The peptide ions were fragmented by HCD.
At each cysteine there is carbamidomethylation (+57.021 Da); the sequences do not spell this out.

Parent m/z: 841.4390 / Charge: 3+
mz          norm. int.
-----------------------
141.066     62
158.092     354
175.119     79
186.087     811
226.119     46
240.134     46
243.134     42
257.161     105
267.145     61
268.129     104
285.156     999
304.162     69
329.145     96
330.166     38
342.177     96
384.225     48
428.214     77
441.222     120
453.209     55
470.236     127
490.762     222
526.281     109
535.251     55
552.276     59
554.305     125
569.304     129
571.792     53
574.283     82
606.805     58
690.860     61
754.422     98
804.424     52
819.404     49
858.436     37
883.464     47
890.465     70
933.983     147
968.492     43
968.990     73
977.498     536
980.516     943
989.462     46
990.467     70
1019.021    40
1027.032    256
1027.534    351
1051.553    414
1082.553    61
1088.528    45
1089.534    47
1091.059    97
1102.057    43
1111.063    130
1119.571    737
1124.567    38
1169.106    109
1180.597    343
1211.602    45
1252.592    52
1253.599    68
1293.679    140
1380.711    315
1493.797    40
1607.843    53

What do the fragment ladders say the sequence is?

With m/z 841.4390 and charge 3+, the precursor has a neutral mass of 2521.295 Da.

y ladder, starting at 19.018 for water plus a proton, read from the C-terminus:
y1 175.119: +156.101 = R
y2 304.162: +129.043 = E
y3 441.222: +137.060 = H
y4 554.305: +113.083 = L/I
y6 754.422: +200.117 = a gap that fits L/I + S, or T + V (order open)
y7 883.464: +129.042 = E
y8 980.516: +97.052 = P
y9 1051.553: +71.037 = A
y10 1180.597: +129.044 = E
y11 1293.679: +113.082 = L/I
y12 1380.711: +87.032 = S
y13 1493.797: +113.086 = L/I
y14 1607.843: +114.046 = N
Remaining mass between the last y ion and MH+: 914.46 = an unassigned stretch

b ions, from the N-terminus, starting at a proton (1.007):
b2 186.087: +185.080 = a gap that fits A + N, or G + Q (order open)
b3 285.156: +99.069 = V
b4 342.177: +57.021 = G
b5 470.236: +128.059 = Q
b6 569.304: +99.068 = V

b 569.304 plus y 1607.843 differs from the neutral mass plus two protons by 346.16 = an unassigned stretch

Putting the steps together: (185.080 Da)VGQV(346.16 Da)NLSLEAPE(200.117 Da)LHER. This is not a full sequence. L is written for L/I.

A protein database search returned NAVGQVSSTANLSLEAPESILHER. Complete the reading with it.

NA accounts for the 185.080 gap (calc. 185.080).
SSTA accounts for the 346.16 gap (calc. 346.149).
SI accounts for the 200.117 gap (calc. 200.116).
Peptide mass: 2521.277 Da (calculated).

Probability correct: 0.99
Assignments:
b3+	285.156
y8+	980.516
b2+	186.087
y21++	1119.571
y18++	977.498
y9+	1051.553
a2+	158.092
y19++ iso1	1027.534
y10+	1180.597
y12+	1380.711
y19++	1027.032
y8++	490.762
y17++	933.983
y11+	1293.679
y21-NH3++	1111.063
b6+	569.304
b5+	470.236
y4+	554.305
y3+	441.222
y9++	526.281
y22++	1169.106
a3+	257.161
b3-NH3+	268.129
y6+	754.422
y20++	1091.059
b4+	342.177
y1+	175.119
y18-NH3++	968.990
y16++	890.465
y2+	304.162
y20-NH3++	1082.553
b3-H2O+	267.145
y12++	690.860
b6-NH3+	552.276
b5-NH3+	453.209
y14+	1607.843
y14++	804.424
int VGQV	384.225
y7+	883.464
b13-H2O+	1211.602
y18-H2O++	968.492
int LE	243.134
y13+	1493.797
b12-H2O+	1124.567
int SLE	330.166